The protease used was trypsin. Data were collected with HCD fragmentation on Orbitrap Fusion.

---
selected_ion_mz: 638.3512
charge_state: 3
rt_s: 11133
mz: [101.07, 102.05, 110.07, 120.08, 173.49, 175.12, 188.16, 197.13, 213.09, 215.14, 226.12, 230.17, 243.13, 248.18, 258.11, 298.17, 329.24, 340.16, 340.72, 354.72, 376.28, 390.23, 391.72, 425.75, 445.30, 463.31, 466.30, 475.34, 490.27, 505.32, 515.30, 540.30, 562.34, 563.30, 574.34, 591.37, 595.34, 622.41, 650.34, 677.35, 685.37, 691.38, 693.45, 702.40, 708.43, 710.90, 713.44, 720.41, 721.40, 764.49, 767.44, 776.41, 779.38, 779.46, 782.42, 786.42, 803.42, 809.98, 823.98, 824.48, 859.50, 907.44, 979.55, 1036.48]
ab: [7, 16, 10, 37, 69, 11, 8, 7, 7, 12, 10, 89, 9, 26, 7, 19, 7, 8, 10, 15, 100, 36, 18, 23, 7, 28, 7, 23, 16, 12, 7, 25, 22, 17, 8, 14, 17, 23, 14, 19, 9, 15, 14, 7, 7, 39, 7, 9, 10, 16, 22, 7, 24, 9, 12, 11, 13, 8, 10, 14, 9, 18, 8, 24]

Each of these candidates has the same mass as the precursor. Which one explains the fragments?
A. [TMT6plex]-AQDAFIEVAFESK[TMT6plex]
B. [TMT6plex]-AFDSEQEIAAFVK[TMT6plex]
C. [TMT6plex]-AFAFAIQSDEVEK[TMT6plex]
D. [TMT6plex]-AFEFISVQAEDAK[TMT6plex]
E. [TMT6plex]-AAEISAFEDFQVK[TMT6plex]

The answer is B. Matching the b and y ions to the spectrum gives 3 for A, 10 for B, 2 for C, 4 for D and 3 for E.

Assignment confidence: 99%
Fragment annotation: 376.28 [y1], 230.17 [cleaved tag], 120.08 [imm. F], 779.38 [b5], 1036.48 [b7], 475.34 [y2], 622.41 [y3], 907.44 [b6], 563.30 [b3], 764.49 [y5], 102.05 [imm. E], 693.45 [y4], 650.34 [b4], 101.07 [imm. Q]